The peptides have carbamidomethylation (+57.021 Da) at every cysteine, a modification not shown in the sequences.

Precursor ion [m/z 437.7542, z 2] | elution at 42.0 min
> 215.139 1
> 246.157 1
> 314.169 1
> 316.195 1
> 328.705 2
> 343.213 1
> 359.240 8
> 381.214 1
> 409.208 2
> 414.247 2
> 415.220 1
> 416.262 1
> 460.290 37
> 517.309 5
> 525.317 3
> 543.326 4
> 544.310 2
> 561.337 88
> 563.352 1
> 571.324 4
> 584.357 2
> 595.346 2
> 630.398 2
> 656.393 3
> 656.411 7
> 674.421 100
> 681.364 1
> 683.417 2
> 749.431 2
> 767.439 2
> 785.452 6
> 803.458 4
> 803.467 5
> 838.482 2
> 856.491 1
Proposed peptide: AELTTLAR
Conf.: firm, 99%
PTMs: none | Calculated mass: 873.4920 Da | Share of listed intensity explained: 85% | Bond coverage: 6 of 7 | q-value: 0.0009 | Observed mass: 873.494 Da | Residues whose order the peaks leave open: A7-R8
Fragment annotation: 246.16 -> y2; 359.24 -> y3; 460.29 -> y4; 561.34 -> y5; 674.42 -> y6; 803.46 -> y7; 314.17 -> b3; 415.22 -> b4; 543.33 -> y5-H2O; 544.31 -> y5-NH3; 656.41 -> y6-H2O; 328.71 -> y6-H2O++; 785.45 -> y7-H2O; 215.14 -> LT internal

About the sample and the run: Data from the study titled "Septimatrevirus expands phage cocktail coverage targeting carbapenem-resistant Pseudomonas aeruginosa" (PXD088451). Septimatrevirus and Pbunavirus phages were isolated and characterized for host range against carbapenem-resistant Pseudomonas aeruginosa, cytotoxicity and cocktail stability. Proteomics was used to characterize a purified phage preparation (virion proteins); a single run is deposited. Digestion enzyme: trypsin. Instrument used: timsTOF HT.